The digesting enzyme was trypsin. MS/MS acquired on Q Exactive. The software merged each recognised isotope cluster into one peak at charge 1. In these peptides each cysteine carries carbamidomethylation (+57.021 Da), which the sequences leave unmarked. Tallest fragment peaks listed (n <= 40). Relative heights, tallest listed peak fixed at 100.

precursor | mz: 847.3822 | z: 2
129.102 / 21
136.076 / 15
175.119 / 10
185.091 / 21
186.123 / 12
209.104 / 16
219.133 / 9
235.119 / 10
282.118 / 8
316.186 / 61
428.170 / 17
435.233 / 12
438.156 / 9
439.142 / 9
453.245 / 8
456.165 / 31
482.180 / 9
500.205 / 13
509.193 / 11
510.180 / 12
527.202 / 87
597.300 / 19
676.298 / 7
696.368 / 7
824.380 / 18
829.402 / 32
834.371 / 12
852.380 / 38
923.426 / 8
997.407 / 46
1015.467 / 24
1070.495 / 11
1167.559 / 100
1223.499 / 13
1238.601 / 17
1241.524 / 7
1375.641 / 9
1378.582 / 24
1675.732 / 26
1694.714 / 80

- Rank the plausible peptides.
  CGTHAPGWMVGSHPSL (prob. 0.99)

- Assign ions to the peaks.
  185.091 PS internal
209.104 HA internal
219.133 y(2)
235.119 HP internal
282.118 GSH internal
316.186 y(3)
428.170 a(4)
435.233 y(4)-H2O
438.156 b(4)-H2O
453.245 y(4)
456.165 b(4)
509.193 b(5)-H2O
527.202 b(5)
597.300 y(6)
696.368 y(7)
1070.495 y(10)
1167.559 y(11)
1223.499 b(12)-H2O
1238.601 y(12)
1241.524 b(12)
1375.641 y(13)
1378.582 b(13)